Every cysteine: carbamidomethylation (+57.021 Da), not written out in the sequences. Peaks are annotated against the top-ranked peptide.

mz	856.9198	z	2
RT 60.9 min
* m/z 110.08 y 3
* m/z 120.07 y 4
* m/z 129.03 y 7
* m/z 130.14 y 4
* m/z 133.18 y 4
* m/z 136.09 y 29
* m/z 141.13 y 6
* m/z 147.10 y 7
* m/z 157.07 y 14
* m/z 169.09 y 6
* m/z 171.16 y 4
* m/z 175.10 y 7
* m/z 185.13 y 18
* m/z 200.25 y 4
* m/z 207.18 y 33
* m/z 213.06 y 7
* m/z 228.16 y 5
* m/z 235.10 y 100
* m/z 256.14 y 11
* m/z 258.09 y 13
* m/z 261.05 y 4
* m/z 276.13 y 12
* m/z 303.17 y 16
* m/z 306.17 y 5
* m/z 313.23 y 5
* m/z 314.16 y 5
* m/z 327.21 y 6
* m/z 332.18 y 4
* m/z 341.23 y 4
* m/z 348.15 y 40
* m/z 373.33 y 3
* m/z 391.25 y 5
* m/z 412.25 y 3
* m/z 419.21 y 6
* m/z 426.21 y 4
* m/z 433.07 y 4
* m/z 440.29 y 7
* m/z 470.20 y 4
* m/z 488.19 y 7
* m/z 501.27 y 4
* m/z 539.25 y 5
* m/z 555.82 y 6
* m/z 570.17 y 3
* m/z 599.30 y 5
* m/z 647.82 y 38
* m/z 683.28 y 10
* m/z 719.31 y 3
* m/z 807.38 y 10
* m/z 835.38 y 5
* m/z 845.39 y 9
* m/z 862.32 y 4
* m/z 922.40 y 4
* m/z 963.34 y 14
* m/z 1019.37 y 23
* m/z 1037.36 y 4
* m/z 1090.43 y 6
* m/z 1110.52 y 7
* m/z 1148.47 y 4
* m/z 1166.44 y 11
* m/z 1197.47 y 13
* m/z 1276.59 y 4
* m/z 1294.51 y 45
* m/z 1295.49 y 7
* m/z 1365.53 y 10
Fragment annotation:
120.07 F immonium
129.03 y1-H2O+
147.10 y1+
207.18 a2+
235.10 b2+
258.09 y2-H2O+
276.13 y2+
348.15 b3+
419.21 b4+
470.20 y4-H2O+
488.19 y4+
555.82 y8++
599.30 y9++
647.82 y10++
683.28 y11++
845.39 y6-NH3+
862.32 y6+
963.34 y7+
1110.52 y8+
1197.47 y9+
1276.59 y10-H2O+
1294.51 y10+
1295.49 y10+ M+1
1365.53 y11+
Suggested sequence: YAIAPSFTW[+31.9898]RPDEK [highly likely, 85%]
Modifications: dioxidation on W9
Molecular formula: C79H113N19O24
Calculated monoisotopic mass: 1711.8206 Da
Error: +2.6 ppm
Share of listed intensity explained: 59%
Neutral mass: 1711.825 Da
Order taken from the database: Y1-A2, W9-R10, P11-D12

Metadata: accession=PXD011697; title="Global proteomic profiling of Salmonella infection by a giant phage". Origin (species): Salmonella phage SPN3US. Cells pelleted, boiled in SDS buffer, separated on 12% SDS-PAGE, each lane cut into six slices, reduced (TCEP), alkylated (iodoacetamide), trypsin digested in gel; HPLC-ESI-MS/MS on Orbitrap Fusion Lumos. The sample: material: cells; medium: M9CA medium with glucose. The sample was digested using trypsin. MS used: Orbitrap Fusion Lumos. Fragments were measured at unit resolution, so match them within 0.5 m/z.